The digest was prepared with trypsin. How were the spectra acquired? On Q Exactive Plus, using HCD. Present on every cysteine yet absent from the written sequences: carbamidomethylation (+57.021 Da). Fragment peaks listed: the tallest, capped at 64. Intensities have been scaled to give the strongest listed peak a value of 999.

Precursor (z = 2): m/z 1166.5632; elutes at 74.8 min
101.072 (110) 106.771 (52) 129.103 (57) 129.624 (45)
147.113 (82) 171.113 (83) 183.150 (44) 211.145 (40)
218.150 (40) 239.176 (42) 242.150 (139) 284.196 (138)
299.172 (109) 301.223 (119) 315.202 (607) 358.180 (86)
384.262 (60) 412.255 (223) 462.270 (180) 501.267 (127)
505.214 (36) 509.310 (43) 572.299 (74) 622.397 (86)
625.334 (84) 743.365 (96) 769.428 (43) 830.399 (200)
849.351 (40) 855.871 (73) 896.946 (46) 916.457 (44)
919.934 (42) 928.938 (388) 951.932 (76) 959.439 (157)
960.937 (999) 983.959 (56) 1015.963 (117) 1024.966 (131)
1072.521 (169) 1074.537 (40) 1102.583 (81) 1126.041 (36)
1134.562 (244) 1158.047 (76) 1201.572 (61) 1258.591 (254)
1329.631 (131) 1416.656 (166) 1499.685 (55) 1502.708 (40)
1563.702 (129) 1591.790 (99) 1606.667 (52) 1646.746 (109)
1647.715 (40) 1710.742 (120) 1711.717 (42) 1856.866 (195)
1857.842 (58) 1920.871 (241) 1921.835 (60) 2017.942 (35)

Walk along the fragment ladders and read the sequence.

Precursor m/z 1166.5632, charge 2+, neutral mass 2331.112 Da.

Starting from water plus a proton (19.018), the y series reads from the C-terminus:
y1 147.113: +128.095 = K
y2 218.150: +71.037 = A
y3 315.202: +97.052 = P
y(n) 501.267: +186.065 = a gap that may be W, or A + D, or E + G (this step gives no order)
y(n) 572.299: +71.032 = A
y(n) 743.365: +171.066 = a gap that may be G + N (this step gives no order)
y(n) 830.399: +87.034 = S
y(n) 959.439: +129.040 = E
y(n) 1072.521: +113.082 = L/I
y(n) 1201.572: +129.051 = E
y(n) 1258.591: +57.019 = G
y(n) 1329.631: +71.040 = A
y(n) 1416.656: +87.025 = S
y(n) 1563.702: +147.046 = M(+15.99)
y(n) 1710.742: +147.040 = M(+15.99)
y(n) 1920.871: +210.129 = a gap that may be L/I + P (this step gives no order)
What is left from the last y ion to MH+: 411.25 = unidentified residues

b series (read from the N-terminus; start 1.007, a proton):
b2 171.113: +170.106 = a gap that may be A + V, or G + L/I (this step gives no order)
b3 284.196: +113.083 = L/I
b4 412.255: +128.059 = Q
b5 509.310: +97.055 = P
b6 622.397: +113.087 = L/I
b7 769.428: +147.031 = M(+15.99)
b8 916.457: +147.029 = M(+15.99)
b10 1074.537: +158.080 = a gap that may be A + S, or G + T (this step gives no order)
b(n) 2017.942: +943.405 = unidentified residues
End of the b ladder to MH+ - H2O: 296.17 = unidentified residues

Result: [170.106 Da]LQPLM[+15.9949]M[+15.9949]SAGELES[171.066 Da]A[186.065 Da]PAK, incomplete where a mass is shown. Mass does not tell L from I, so L stands for either.

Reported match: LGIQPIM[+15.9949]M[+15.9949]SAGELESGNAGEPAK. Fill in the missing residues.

170.106 Da is LG, whose residues add up to 170.106.
171.066 Da is GN, whose residues add up to 171.064.
186.065 Da is GE, whose residues add up to 186.064.
Calculated mass 2331.109 Da; observed 2331.112 Da.

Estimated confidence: firm, 99%
Marked peaks: 101.07 is imm. Q | 129.10 is y1-H2O | 147.11 is y1 | 171.11 is b2 | 183.15 is int PI-CO | 211.15 is int PI | 218.15 is y2 | 242.15 is int IQ | 284.20 is b3 | 299.17 is int GIQ | 315.20 is y3 | 358.18 is int PIM[+15.9949] | 384.26 is a4 | 412.26 is b4 | 501.27 is y5 | 505.21 is int PIM[+15.9949]M[+15.9949] | 509.31 is b5 | 572.30 is y6 | 622.40 is b6 | 743.37 is y8 | 769.43 is b7 | 830.40 is y9 | 855.87 is y17 2+ | 916.46 is b8 | 928.94 is y19-CH4SO 2+ | 951.93 is y19-H2O 2+ | 959.44 is y10 | 960.94 is y19 2+ | 1015.96 is y20-H2O 2+ | 1024.97 is y20 2+ | 1072.52 is y11 | 1074.54 is b10 | 1134.56 is parent-CH4SO 2+ | 1158.05 is parent-NH3 2+ | 1201.57 is y12 | 1258.59 is y13 | 1329.63 is y14 | 1416.66 is y15 | 1502.71 is b14 | 1563.70 is y16 | 1646.75 is b16 | 1710.74 is y17 | 1856.87 is y19-CH4SO | 1920.87 is y19 | 2017.94 is b20